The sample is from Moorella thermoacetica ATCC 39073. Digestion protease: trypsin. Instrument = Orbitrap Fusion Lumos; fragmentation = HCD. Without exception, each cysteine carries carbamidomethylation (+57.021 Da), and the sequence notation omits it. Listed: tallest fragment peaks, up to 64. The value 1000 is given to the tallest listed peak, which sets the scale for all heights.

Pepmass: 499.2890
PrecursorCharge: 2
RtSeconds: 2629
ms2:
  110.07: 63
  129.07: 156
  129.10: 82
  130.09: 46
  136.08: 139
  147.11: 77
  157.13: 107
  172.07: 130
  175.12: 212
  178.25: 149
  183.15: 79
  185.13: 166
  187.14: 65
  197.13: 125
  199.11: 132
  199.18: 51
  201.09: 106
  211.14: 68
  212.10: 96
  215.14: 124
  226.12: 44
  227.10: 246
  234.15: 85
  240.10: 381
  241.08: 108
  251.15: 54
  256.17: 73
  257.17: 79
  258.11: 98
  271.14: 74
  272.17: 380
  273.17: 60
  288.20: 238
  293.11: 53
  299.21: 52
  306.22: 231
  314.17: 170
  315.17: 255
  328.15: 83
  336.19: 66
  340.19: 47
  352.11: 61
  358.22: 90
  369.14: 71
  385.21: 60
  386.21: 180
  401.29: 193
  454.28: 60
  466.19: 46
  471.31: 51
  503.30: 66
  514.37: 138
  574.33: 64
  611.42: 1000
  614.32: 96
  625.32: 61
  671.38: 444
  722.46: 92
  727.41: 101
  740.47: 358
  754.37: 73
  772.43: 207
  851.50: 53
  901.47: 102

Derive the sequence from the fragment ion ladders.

The precursor appears at m/z 499.2890 with charge 2+; its neutral mass is 996.563 Da.

y ions: C-terminus first, starting mass water plus a proton (19.018):
y1 175.12: +156.10 = R
y2 288.20: +113.08 = L/I
y3 401.29: +113.09 = L/I
y4 514.37: +113.08 = L/I
y5 611.42: +97.05 = P
y6 740.47: +129.05 = E
Remaining mass between the last y ion and MH+: 257.10 = a gap that may be A + W, or C(+57.02) + P, or E + Q (this step gives no order)

Reading, N- to C-terminus: (257.10 Da)EPLLLR (unresolved stretches are given as masses). L is written for L/I.

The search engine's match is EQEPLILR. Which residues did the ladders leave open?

EQ accounts for the 257.10 gap (calc. 257.101).
Its calculated mass is 996.560 Da, and the precursor gives 996.563.

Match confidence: 99%
Annotated peaks: 175.12 y1, 288.20 y2, 401.29 y3, 514.37 y4, 611.42 y5, 306.22 y5++, 740.47 y6, 258.11 b2, 722.46 y6-H2O, 851.50 y7-NH3, 240.10 b2-H2O, 241.08 b2-NH3, 369.14 b3-H2O, 466.19 b4-H2O, 340.19 internal EPL